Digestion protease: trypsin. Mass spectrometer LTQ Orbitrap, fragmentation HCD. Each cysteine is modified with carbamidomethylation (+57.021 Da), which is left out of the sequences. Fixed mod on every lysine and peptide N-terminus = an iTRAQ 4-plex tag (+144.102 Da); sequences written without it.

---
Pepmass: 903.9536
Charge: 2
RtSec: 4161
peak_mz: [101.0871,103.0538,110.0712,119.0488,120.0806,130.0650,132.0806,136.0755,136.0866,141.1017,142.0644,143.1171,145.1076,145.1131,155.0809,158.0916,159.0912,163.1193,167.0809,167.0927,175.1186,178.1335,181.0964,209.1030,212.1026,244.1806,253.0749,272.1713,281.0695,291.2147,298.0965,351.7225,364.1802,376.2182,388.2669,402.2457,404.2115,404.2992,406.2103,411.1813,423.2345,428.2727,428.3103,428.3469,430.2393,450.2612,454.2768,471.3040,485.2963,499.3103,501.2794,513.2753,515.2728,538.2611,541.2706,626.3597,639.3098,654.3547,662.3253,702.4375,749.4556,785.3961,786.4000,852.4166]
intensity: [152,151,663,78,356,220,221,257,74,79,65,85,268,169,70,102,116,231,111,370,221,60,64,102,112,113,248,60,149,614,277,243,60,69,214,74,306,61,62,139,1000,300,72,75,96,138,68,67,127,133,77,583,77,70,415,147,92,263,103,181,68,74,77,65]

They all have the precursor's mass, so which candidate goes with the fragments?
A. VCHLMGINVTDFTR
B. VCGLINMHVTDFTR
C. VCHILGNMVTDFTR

A
A count of matched b and y ions gives 10 for A, 6 for B and 8 for C.

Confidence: 0.99
Annotation:
423.23: y3
110.07: Imm-H
513.28: a3
541.27: b3
120.08: Imm-F
404.21: b2
654.35: b4
175.12: y1
626.36: a4
411.18: CHL internal
244.18: b1
158.09: y1-NH3
639.31: y5
785.40: b5
538.26: y4
376.22: a2
852.42: y7
406.21: y3-NH3